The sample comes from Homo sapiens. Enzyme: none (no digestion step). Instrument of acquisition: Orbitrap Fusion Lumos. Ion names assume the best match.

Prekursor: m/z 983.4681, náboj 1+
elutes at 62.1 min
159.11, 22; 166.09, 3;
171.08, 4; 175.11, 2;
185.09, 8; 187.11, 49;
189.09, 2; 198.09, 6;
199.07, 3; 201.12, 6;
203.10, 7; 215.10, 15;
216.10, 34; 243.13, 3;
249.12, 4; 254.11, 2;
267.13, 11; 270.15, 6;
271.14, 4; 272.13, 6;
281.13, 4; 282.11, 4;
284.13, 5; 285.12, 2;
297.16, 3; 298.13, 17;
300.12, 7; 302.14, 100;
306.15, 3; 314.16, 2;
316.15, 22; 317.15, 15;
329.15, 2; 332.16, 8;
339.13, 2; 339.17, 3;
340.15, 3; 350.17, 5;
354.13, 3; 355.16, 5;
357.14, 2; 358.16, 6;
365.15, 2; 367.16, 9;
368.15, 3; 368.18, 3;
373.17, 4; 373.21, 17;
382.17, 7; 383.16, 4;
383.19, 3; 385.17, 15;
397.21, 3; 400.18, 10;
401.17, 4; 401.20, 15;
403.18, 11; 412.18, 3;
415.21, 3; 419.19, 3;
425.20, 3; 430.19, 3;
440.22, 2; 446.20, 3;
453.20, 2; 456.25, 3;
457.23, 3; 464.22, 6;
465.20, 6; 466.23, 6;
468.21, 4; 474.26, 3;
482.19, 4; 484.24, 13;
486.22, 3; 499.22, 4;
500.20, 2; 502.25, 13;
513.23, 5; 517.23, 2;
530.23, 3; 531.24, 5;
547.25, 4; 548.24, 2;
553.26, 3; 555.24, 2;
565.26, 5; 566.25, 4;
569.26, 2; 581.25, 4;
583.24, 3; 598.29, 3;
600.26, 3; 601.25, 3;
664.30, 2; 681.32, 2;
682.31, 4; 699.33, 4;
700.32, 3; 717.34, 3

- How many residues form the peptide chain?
  Length: 9 residues.

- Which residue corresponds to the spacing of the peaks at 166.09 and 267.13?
  It works out to 101.04, which fits threonine (T) (residue mass 101.05).

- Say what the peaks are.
  166.09: y(1) +F; 267.13: y(2) +T; 368.18: y(3) +T; 187.11: b(2) +SV; 302.14: b(3) +D; 401.20: b(4) +V; 502.25: b(5) +T; 717.34: b(7) +NT; 249.12: y(2)-H2O; 350.17: y(3)-H2O; 464.22: y(4)-H2O; 465.20: y(4)-NH3; 565.26: y(5)-H2O; 566.25: y(5)-NH3; 383.19: b(4)-H2O; 484.24: b(5)-H2O; 598.29: b(6)-H2O; 699.33: b(7)-H2O; 700.32: b(7)-NH3; 159.11: a(2); 373.21: a(4); 474.26: a(5); 316.15: internal-DVT; 317.15: internal-TNT; 430.19: internal-DVTN

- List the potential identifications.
  SVDVTNTTF (very strong, 99%)

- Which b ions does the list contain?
  b2, b3, b4, b5 and b7.

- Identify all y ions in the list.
  y1, y2 and y3.

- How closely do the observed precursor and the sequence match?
  Expected m/z 983.4680; deviation +0.1 ppm.